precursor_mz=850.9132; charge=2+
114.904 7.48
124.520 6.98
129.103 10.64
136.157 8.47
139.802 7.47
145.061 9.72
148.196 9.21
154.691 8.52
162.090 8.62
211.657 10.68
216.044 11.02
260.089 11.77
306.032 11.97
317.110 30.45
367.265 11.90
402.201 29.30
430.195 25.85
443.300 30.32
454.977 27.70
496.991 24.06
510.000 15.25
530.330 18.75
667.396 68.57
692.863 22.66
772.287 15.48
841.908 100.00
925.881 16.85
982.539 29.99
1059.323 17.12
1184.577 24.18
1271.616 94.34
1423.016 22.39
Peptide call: GSGDISSDSIDHSPAKK
ID confidence: secure
Modified residues: none
Theoretical neutral mass: 1699.8013 Da
Error: +6.2 ppm
Intensity explained: 68%
Cleavages seen: 8 of 16
Protein's organism: Homo sapiens
Measured neutral mass: 1699.812 Da
Residues the ladder does not order: G1-S2, G3-D4, S7-D8, S9-D11, P14-K17
Fragment annotation: 129.103 [y1-H2O], 145.061 [b2], 260.089 [int. SGD], 317.110 [b4], 402.201 [a5], 430.195 [b5], 443.300 [y4], 530.330 [y5], 667.396 [y6], 692.863 [y13++], 841.908 [precursor-H2O++], 982.539 [y9], 1184.577 [y11], 1271.616 [y12]

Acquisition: Taxonomy: Homo sapiens. Digestion protease: trypsin. Fragmentation type: HCD.